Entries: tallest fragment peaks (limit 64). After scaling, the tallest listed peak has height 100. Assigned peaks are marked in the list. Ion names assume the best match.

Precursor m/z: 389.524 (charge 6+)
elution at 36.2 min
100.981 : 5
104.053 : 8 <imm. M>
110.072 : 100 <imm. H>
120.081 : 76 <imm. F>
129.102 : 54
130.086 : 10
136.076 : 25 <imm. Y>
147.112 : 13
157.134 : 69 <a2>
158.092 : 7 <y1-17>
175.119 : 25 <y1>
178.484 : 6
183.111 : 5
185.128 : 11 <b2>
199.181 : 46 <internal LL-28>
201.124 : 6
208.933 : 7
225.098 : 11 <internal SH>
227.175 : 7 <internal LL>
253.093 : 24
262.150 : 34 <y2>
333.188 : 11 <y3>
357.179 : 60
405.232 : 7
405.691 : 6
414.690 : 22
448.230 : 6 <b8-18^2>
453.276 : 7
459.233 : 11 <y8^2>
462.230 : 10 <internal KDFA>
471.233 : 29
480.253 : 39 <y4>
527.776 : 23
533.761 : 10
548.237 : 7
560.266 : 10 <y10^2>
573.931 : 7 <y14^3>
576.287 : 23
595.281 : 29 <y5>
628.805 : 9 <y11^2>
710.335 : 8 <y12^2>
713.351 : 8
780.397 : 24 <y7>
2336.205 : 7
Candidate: ALLNNSHYYHMAHGKDFASR, 0.99
PTMs: none; Chemical formula: C103H150N32O29S; Theoretical neutral mass: 2331.0967 Da; Share of listed intensity explained: 63%; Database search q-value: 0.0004; Protein: Dihydrolipoyl dehydrogenase, mitochondrial (DLD, P09622); Location: 90-109; Taxon: Homo sapiens; Observed mass: 2331.100 Da; Order taken from the database: A1-L2, L3-S6, H7-Y8, M11-A12, G14-K15

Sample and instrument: The specimen is from Homo sapiens. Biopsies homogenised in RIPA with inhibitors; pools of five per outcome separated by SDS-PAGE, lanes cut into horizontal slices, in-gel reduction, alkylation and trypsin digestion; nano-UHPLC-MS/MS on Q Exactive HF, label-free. Sample conditions: run type: fraction series; material: kidney cortex biopsy, pooled; fraction: gel slice 13. Proteins were digested with trypsin. MS used: Q Exactive HF.